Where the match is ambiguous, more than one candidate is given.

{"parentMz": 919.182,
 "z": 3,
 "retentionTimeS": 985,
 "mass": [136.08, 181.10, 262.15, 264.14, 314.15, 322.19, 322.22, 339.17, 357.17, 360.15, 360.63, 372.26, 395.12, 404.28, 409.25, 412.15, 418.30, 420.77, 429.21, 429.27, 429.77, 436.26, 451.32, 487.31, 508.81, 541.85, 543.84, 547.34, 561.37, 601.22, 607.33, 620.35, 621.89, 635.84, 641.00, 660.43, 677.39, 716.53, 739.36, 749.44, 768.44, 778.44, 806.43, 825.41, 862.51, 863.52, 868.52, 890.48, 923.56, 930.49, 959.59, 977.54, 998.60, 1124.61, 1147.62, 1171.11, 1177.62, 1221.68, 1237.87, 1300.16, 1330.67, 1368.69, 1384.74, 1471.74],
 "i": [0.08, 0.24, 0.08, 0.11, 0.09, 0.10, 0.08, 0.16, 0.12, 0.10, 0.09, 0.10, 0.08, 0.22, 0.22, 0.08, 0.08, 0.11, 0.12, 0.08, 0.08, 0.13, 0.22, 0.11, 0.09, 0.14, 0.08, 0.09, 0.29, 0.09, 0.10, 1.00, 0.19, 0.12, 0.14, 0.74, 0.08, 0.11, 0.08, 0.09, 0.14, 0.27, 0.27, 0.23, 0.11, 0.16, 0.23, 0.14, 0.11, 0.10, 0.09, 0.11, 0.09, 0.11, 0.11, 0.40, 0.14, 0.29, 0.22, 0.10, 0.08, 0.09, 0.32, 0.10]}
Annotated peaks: 322.19: y2 | 749.44: y6 | 862.51: y7 | 977.54: y8 | 1124.61: y9 | 1221.68: y10 | 1384.74: y11 | 404.28: b1 | 561.37: b2 | 660.43: b3 | 429.77: b5^2+ | 959.59: b6 | 508.81: b7^2+ | 621.89: b9^2+ | 890.48: y15-NH3^2+ | 420.77: b5-H2O^2+ | 998.60: b7-H2O | 357.17: internal DLQ | 360.15: internal PFD | 136.08: immonium Y
Potential peptides: {"(tmtpro)-VR(cit)VPTTGIIEYPFDLQSVIFR": "90%"}
Modifications: a TMTpro tag on the N-terminus and citrullination on R2 | Elemental formula: C123[13C]7H204N28[15N]2O35 | Bonds covered: 14 of 20 | Species: Homo sapiens | Measured neutral mass: 2754.524 Da | Order taken from the database: P4-T5, Q16-I19, F20-R21

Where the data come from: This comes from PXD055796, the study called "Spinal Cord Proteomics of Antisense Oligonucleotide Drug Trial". Species of origin: Homo sapiens. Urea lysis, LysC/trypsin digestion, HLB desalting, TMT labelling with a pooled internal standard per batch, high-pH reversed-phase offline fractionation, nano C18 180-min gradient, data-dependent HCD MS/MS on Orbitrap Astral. Sample conditions: run type: fraction series; material: spinal cord tissue; extract: high-pH reversed-phase peptide fraction; fraction: 24. Proteolysis: trypsin. Data were collected with HCD fragmentation on Orbitrap Astral.